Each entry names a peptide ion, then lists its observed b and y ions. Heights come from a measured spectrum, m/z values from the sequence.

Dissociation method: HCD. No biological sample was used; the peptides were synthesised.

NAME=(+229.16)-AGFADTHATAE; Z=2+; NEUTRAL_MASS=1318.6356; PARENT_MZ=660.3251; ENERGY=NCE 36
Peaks
| 148.060 | 7 | = y1
| 219.098 | 11 | = y2
| 301.207 | 6 | = b1
| 320.145 | 2 | = y3
| 358.229 | 3 | = b2
| 391.182 | 2 | = y4
| 465.238 | 100 | = b7^2
| 500.756 | 58 | = b8^2
| 505.297 | 8 | = b3
| 510.225 | 3 | = y10^2
| 551.280 | 29 | = b9^2
| 576.334 | 9 | = b4
| 586.799 | 9 | = b10^2
| 629.289 | 6 | = y6
| 691.361 | 84 | = b5
| 792.409 | 88 | = b6
| 929.468 | 6 | = b7
| 1000.505 | 1 | = b8

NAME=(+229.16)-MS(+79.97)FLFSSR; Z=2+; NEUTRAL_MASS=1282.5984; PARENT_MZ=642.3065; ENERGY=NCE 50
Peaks
| 175.119 | 100 | = y1
| 262.151 | 19 | = y2
| 349.183 | 17 | = y3
| 361.211 | 35 | = b1
| 496.251 | 21 | = y4
| 609.336 | 15 | = y5
| 756.404 | 11 | = y6

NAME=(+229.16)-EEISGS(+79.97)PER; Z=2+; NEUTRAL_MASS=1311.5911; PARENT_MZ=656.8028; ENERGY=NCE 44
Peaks
| 175.119 | 100 | = y1
| 304.162 | 4 | = y2
| 359.213 | 30 | = b1
| 401.214 | 42 | = y3
| 488.255 | 63 | = b2
| 601.339 | 31 | = b3
| 688.371 | 26 | = b4
| 745.393 | 10 | = b5